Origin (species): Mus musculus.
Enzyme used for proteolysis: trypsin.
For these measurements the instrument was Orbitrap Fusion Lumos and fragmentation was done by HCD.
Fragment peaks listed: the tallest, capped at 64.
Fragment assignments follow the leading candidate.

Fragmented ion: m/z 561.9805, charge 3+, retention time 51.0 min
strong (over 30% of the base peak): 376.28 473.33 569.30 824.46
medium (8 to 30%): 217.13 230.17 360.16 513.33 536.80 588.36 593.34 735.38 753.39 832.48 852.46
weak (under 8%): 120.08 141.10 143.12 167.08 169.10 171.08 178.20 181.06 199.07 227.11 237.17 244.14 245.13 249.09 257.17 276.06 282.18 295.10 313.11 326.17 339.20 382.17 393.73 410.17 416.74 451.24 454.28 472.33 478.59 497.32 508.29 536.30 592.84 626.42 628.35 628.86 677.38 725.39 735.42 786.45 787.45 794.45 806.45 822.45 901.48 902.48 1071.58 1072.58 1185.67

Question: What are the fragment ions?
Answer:
473.33: y2
569.30: b5
824.46: a8
376.28: y1
735.38: b7-H2O
217.13: int(PF-CO)
753.39: b7
360.16: int(PFD)
852.46: b8
230.17: whole tag
588.36: y3
832.48: y5
735.42: y4
725.39: a7
326.17: int(PID)
245.13: int(PF)
227.11: b2-NH3
237.17: y2++
244.14: b2
416.74: y5++
120.08: imm. F
454.28: b4

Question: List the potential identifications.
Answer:
1. SRPIDPSVPFDPK[TMT6plex] (confidence 0.99)